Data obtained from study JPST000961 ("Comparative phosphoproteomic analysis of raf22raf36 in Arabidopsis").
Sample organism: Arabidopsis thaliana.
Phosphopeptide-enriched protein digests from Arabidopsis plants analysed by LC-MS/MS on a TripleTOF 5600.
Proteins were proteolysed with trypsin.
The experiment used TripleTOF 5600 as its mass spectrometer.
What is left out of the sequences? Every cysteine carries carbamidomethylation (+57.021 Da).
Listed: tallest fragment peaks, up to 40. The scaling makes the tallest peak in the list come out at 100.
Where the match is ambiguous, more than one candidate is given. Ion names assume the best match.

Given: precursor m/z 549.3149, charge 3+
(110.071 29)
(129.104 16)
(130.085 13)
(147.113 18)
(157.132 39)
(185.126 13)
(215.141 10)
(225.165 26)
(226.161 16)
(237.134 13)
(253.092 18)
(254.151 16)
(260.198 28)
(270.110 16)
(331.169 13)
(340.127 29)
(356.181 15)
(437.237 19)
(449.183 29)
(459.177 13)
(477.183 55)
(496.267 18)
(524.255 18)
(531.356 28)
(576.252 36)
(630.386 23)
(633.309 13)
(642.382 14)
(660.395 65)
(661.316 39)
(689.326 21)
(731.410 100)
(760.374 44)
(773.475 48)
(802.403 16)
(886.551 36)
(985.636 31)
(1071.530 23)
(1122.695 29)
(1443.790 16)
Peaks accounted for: 147.11 -> y(1), 260.20 -> y(2), 531.36 -> y(5), 660.40 -> y(6), 773.48 -> y(7), 886.55 -> y(8), 985.64 -> y(9), 1122.70 -> y(10), 630.39 -> y(11)^2, 731.41 -> y(13)^2, 185.13 -> b(2), 524.26 -> b(5), 661.32 -> b(6), 760.37 -> b(7), 437.24 -> b(8)^2, 129.10 -> y(1)-H2O, 130.09 -> y(1)-NH3, 642.38 -> y(6)-H2O, 1443.79 -> y(13)-H2O, 254.15 -> b(3)-H2O, 157.13 -> a(2), 633.31 -> a(6), 215.14 -> TL internal, 237.13 -> HV internal, 253.09 -> DH internal, 340.13 -> SDH internal, 477.18 -> SDHH internal, 110.07 -> immonium H
Best hit: ALSDHHVLLEGTLLK
Certainty: 50%
Alternative assignments: ALSDHHVILEGTLLK (confidence 50%)
Neutral mass: 1644.923 Da